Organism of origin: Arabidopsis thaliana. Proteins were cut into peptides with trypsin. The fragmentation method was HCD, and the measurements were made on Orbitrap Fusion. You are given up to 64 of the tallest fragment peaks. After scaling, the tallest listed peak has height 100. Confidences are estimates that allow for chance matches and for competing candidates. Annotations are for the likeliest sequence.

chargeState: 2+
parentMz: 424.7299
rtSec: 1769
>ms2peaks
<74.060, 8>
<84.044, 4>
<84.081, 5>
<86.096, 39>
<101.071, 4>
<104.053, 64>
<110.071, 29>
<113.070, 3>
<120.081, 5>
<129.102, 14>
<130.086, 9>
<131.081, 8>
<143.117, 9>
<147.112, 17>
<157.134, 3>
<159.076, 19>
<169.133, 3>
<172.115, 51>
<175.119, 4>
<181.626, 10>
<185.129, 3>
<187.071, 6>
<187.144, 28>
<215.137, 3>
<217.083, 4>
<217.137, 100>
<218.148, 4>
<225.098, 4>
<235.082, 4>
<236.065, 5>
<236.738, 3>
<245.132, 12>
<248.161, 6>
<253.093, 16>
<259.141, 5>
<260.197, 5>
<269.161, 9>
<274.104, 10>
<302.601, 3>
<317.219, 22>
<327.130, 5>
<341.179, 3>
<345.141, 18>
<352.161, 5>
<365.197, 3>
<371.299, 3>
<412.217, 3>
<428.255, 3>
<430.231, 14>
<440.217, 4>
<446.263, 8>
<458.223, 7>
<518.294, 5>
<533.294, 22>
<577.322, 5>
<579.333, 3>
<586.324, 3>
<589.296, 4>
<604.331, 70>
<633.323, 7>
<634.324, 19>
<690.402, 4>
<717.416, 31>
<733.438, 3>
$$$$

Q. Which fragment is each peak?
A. 84.044 is E-H2O immonium | 84.081 is K-NH3 immonium | 86.096 is L/I immonium | 104.053 is M immonium | 129.102 is y1-H2O | 130.086 is y1-NH3 | 131.081 is internal AS-CO | 147.112 is y1 | 157.134 is internal LA-CO | 159.076 is internal AS | 185.129 is internal LA | 187.071 is internal EG | 217.083 is internal SE | 217.137 is a2 | 245.132 is b2 | 260.197 is y2 | 274.104 is internal SEG | 317.219 is y3 | 345.141 is internal ASEG | 428.255 is y4-H2O | 446.263 is y4 | 533.294 is y5 | 586.324 is y6-H2O | 604.331 is y6 | 717.416 is y7

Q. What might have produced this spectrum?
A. MLASEGIK
Reliability: near certain

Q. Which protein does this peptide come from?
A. Valine--tRNA ligase, chloroplastic/mitochondrial 2 (EMB2247, F4KE63), residues 160 to 167; number of other genes with the same peptide: 3.